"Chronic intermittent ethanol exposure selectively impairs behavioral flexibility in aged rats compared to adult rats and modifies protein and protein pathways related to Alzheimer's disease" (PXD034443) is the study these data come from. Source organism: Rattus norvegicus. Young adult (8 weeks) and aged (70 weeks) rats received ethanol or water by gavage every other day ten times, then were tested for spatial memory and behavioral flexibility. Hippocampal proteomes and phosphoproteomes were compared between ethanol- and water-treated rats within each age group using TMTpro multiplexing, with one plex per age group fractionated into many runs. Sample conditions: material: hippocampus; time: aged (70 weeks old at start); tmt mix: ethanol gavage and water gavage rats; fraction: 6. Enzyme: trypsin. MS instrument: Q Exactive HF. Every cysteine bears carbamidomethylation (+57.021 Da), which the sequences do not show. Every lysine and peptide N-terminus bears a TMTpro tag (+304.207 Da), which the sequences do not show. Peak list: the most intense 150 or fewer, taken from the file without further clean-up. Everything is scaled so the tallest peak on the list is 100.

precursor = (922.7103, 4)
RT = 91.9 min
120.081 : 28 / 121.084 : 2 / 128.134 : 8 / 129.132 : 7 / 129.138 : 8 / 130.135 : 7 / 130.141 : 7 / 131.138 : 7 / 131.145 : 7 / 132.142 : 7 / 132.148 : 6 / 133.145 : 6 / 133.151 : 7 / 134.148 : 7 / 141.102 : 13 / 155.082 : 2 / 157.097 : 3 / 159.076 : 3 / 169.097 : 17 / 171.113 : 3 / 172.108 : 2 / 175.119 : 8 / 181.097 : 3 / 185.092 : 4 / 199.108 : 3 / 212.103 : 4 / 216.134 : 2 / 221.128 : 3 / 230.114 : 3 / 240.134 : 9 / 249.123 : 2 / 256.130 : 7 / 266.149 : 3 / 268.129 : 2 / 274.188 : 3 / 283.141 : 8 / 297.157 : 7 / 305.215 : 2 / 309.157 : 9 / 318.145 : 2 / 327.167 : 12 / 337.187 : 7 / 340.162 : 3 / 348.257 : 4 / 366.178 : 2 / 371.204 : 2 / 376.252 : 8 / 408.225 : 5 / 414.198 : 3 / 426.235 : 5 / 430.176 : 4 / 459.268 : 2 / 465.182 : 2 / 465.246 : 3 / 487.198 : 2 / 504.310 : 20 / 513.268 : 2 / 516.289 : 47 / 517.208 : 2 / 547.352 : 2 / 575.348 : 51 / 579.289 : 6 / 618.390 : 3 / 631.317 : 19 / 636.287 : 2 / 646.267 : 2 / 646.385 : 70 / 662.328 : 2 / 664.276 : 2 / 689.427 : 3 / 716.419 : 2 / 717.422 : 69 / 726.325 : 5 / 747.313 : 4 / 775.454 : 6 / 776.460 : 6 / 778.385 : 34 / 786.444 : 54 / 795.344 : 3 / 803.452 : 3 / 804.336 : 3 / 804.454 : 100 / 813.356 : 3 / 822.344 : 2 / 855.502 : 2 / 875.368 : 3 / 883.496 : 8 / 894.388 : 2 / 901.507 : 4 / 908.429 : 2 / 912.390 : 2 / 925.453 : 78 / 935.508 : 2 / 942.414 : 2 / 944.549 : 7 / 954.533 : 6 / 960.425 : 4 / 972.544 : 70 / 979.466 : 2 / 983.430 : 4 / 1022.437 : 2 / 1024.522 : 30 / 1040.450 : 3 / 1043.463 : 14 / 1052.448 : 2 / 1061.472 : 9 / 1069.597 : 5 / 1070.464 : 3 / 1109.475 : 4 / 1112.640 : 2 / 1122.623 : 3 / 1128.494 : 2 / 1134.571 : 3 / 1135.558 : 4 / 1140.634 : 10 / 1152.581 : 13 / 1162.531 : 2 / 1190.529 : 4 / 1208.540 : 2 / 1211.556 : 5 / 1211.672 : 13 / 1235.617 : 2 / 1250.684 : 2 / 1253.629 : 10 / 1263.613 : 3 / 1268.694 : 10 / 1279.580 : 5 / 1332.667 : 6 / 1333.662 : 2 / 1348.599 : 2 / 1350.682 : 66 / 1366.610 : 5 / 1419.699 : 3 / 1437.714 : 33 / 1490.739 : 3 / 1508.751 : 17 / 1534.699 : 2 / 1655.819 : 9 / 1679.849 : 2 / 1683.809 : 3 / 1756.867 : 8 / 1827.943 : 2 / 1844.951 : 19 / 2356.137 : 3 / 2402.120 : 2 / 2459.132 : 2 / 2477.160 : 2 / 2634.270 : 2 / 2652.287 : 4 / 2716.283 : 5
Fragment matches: imm F = 120.081; imm F isotope = 121.084; reporter ion = 128.134; reporter ion = 129.132; reporter ion = 129.138; reporter ion = 130.135; reporter ion = 130.141; reporter ion = 131.138; reporter ion = 131.145; reporter ion = 132.142; reporter ion = 132.148; reporter ion = 133.145; reporter ion = 133.151; reporter ion = 134.148; internal PA-CO = 141.102; internal GP = 155.082; internal SP-CO = 157.097; internal AS = 159.076; internal PA = 169.097; internal PT-CO = 171.113; y1 = 175.119; internal PT-H2O = 181.097; internal SP = 185.092; internal PT = 199.108; internal GPG = 212.103; internal FT-CO = 221.128; internal TQ = 230.114; internal APA = 240.134; internal FT = 249.123; internal ASP = 256.130; internal PAP = 266.149; y2 = 274.188; internal PGQ = 283.141; internal PAAG = 297.157; intact tag = 305.215; internal PTQ-H2O = 309.157; internal PTQ = 327.167; internal PAPA = 337.187; internal GPGQ = 340.162; a1 = 348.257; y3-NH3 = 371.204; b1 = 376.252; internal PAPAA = 408.225; internal SPTQ = 414.198; internal PTQV = 426.235; internal PGQM(ox) = 430.176; y4 = 459.268; internal PAPAAG = 465.246; b2 = 504.310; y5 = 516.289; internal PGQM(ox)S = 517.208; a3 = 547.352; b3 = 575.348; a4 = 618.390; y6 = 631.317; b4 = 646.385; internal PGQM(ox)SF = 664.276; a5 = 689.427; b5 = 717.422; a6 = 776.460; y7 = 778.385; b6-H2O = 786.444; b6 = 804.454; b7-H2O = 883.496; b7 = 901.507; y8-NH3 = 908.429; y8 = 925.453; a8 = 944.549; b8-H2O = 954.533; b8 = 972.544; y9 = 1024.522; b9 = 1069.597; a10 = 1112.640; b10-H2O = 1122.623; y10-H2O = 1134.571; y10-NH3 = 1135.558; b10 = 1140.634; y10 = 1152.581; b11 = 1211.672; y11-H2O = 1235.617; b12-H2O = 1250.684; y11 = 1253.629; b12 = 1268.694; y12-H2O = 1332.667; y12-H2O isotope = 1333.662; y12 = 1350.682; y13-H2O = 1419.699; y13 = 1437.714; y14-H2O = 1490.739; y14 = 1508.751; y15 = 1655.819; b16-H2O = 1679.849; y16 = 1756.867; y22-CH4SO = 2356.137; y22-H2O = 2402.120; y23-H2O = 2459.132; y23 = 2477.160; y26-CH4SO = 2652.287; y26 = 2716.283
Candidates, best first:
- AQAAASPAPAAGPGQM(ox)SFTFASPTQVFFDGANVR (low, 50%)
- AQAAASPAPAAGP(ox)GQMSFTFASPTQVFFDGANVR (low, 45%)